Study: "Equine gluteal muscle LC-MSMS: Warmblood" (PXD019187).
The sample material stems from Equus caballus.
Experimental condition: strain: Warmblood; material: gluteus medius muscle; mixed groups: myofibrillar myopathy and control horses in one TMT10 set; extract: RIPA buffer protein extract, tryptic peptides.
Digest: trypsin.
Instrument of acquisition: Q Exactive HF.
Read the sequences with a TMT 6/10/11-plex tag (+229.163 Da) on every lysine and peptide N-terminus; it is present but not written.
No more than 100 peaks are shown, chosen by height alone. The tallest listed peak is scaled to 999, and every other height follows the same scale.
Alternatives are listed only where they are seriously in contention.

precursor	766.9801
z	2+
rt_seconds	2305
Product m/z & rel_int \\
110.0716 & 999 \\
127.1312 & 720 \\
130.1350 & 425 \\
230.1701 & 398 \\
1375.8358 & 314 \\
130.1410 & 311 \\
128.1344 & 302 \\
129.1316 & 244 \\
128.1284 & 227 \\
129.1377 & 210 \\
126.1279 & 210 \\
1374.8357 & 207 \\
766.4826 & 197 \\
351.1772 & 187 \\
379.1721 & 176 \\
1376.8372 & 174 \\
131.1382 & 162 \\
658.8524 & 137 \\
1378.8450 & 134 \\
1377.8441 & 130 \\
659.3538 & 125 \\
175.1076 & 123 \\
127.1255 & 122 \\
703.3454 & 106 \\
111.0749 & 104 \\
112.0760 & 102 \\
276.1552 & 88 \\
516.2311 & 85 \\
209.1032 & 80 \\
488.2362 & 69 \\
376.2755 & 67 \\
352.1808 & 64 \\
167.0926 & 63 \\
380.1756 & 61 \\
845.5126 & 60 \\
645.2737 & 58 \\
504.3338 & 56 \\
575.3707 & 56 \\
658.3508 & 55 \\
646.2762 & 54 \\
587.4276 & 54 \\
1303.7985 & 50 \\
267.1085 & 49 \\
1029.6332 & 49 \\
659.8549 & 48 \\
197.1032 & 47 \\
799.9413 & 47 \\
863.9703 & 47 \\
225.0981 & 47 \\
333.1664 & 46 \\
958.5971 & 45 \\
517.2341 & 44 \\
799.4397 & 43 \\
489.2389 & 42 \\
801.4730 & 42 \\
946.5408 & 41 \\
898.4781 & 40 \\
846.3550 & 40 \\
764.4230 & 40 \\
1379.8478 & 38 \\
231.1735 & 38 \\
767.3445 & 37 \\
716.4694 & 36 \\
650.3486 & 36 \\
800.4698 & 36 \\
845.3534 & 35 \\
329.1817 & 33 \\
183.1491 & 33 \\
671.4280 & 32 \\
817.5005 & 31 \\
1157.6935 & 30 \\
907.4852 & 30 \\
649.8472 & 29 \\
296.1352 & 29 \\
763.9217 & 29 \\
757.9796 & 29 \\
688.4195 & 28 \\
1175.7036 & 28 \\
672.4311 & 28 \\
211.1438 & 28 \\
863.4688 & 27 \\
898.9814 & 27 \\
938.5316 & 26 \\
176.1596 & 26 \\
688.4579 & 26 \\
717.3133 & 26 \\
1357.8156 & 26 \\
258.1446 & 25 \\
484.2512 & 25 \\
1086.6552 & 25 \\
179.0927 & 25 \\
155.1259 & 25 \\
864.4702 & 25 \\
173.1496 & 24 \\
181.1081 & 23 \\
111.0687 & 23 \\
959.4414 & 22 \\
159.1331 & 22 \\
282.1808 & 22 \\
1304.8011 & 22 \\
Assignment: KEEIAGAK [0.90]
Modifications: only the fixed ones | Chemical formula: C60[13C]12H124N13[15N]3O19 | Precursor mass error: -5.6 ppm | Cleavages seen: 7 of 7
Annotation: 126.1279 [tag reporter]; 127.1255 [tag reporter]; 127.1312 [tag reporter]; 128.1284 [tag reporter]; 128.1344 [tag reporter]; 129.1316 [tag reporter]; 129.1377 [tag reporter]; 130.1350 [tag reporter]; 130.1410 [tag reporter]; 131.1382 [tag reporter]; 230.1701 [intact tag]; 231.1735 [intact tag 13C]; 376.2755 [y1]; 504.3338 [y3]; 575.3707 [y4]; 587.4276 [b1]; 671.4280 [y5-NH3]; 672.4311 [y5-NH3 13C]; 688.4579 [y5]; 716.4694 [b2]; 757.9796 [precursor-H2O++]; 800.4698 [y6-NH3]; 817.5005 [y6]; 845.5126 [b3]; 946.5408 [y7]; 958.5971 [b4]; 1029.6332 [b5]; 1086.6552 [b6]; 1157.6935 [b7]